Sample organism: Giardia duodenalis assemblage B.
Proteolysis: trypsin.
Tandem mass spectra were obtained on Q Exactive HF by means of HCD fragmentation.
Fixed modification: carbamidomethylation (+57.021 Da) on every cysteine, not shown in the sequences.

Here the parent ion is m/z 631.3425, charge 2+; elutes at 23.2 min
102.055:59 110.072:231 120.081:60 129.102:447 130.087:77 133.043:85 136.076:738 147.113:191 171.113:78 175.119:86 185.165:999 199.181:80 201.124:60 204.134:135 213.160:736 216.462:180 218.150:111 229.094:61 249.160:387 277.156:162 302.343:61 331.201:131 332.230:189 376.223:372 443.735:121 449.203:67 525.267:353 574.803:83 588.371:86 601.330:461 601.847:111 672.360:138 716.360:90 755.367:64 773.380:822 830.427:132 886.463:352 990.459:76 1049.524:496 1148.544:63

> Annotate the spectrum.
147.11 is y1+ | 204.13 is y2+ | 332.23 is y3+ | 601.33 is y6+ | 716.36 is y7+ | 773.38 is y8+ | 886.46 is y9+ | 443.74 is y9++ | 1049.52 is y10+ | 525.27 is y10++ | 574.80 is y11++ | 213.16 is b2+ | 376.22 is b3+ | 129.10 is y1-H2O+ | 130.09 is y1-NH3+ | 755.37 is y8-H2O+ | 185.17 is a2+ | 171.11 is int. LG | 249.16 is int. YL-CO | 277.16 is int. YL | 449.20 is int. YLGD | 136.08 is immonium Y

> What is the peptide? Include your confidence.
LVYLGDGPDKGK - confident

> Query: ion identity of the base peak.
The peak at m/z 185.165 is assigned to a2+, which represents the first 2 residues (LV), charge 1+, minus CO.